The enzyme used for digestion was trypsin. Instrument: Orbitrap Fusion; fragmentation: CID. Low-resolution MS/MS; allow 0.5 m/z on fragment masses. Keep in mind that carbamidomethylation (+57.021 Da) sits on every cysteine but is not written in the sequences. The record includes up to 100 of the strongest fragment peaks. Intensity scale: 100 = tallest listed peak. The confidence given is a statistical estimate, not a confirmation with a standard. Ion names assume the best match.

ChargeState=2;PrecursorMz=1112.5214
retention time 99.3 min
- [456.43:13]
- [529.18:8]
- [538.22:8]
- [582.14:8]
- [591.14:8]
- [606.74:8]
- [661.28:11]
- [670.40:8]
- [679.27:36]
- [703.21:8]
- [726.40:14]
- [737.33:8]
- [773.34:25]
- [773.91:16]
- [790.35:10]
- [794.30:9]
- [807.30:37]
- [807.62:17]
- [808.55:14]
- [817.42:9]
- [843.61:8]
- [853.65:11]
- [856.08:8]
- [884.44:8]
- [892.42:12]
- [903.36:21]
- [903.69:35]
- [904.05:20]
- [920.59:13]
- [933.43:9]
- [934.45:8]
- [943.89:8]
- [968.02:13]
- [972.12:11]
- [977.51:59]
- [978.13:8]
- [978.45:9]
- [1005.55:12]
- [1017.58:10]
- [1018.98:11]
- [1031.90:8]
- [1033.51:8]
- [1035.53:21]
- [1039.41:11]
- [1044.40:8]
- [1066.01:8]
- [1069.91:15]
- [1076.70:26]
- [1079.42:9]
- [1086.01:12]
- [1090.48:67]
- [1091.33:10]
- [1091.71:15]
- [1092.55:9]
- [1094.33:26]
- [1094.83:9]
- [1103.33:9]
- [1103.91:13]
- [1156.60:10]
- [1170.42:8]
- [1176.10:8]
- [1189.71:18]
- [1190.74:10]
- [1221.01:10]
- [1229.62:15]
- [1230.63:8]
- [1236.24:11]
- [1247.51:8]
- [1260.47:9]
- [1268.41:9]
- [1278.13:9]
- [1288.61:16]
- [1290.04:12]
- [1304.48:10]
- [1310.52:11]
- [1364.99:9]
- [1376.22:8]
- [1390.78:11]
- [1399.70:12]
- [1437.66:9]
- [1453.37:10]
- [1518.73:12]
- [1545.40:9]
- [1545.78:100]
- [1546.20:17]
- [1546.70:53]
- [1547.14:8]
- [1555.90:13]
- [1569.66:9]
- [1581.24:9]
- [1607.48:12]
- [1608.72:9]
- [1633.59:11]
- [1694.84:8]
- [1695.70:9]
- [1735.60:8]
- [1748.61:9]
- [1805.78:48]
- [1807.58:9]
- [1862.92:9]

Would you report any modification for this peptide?
No modifications to list.

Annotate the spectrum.
591.14,y5
807.30,y7 +TD
920.59,y8 +L
977.51,y9 +G
1090.48,y10 +L
1189.71,y11 +V
1288.61,y12 +V
1545.78,y14 +PC
1805.78,y16 +PY
903.69,y16^2
968.02,y17^2 +E
679.27,b6
1035.53,b9 +PCV
1247.51,b11 +VL
1304.48,b12 +G
1518.73,b14 +LT
790.35,y7-NH3
661.28,b6-H2O
1017.58,b9-H2O
1229.62,b11-H2O
1399.70,b13-H2O
1091.33,y10 M+1
1190.74,y11 M+1
1230.63,b11-H2O M+1

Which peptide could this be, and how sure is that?
* TSTEPYPCVVLGLTDDEATR 0.99

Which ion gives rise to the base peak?
What appears at m/z 1545.78 is y14, namely the last 14 residues (PCVVLGLTDDEATR), charge 1+.

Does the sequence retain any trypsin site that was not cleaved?
No site was missed.